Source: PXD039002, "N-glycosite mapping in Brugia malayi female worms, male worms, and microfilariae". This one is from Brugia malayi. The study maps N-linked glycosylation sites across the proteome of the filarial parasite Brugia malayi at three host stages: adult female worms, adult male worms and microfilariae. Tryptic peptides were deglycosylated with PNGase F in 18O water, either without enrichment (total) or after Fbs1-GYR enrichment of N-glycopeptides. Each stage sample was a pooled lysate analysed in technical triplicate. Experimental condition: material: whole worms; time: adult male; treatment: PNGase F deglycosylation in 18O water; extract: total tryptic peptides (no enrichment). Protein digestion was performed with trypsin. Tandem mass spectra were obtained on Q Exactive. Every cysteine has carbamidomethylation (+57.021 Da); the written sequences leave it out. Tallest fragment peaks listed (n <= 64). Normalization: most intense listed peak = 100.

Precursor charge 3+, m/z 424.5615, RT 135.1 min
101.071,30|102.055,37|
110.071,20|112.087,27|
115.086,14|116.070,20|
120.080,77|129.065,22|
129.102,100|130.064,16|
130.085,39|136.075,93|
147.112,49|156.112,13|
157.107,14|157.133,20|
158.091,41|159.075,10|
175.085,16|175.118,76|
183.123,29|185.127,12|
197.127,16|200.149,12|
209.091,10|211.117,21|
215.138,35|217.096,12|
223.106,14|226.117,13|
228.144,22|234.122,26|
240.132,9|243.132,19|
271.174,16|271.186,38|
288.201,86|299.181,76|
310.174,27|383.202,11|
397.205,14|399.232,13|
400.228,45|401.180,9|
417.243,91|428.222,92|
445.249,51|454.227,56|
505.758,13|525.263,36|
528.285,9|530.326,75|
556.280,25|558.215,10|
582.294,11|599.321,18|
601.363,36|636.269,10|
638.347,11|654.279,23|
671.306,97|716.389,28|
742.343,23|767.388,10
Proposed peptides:
  RAAEQDAIELR (99%)
Calculated mass: 1270.6630 Da
Bond coverage: 9 of 10
Protein's organism: Brugia malayi
Neutral mass: 1270.663 Da
Stretches of unproven order: R1-A2
Matched peaks:
671.306: b6
428.222: b4
417.243: y3
288.201: y2
299.181: b3
175.118: y1
530.326: y4
400.228: a4
158.091: y1-NH3
271.186: a3
102.055: Imm-E
601.363: y5
215.138: internal IE-CO
101.071: Imm-Q
716.389: y6
112.087: Imm-R-NH3
556.280: b5
742.343: b7
654.279: b6-NH3
228.144: b2
211.117: b2-NH3
157.133: internal AI-CO
243.132: internal IE
271.174: y2-NH3
157.107: y1-H2O
399.232: y3-H2O
200.149: a2
185.127: internal AI
528.285: a5
Another precursor seems to contribute: NFDKELAGSYK (3+, m/z 424.55): y1 147.112, y2 310.174, y3 397.205, y4 454.227, y5 525.263, y6 638.347, y7 767.388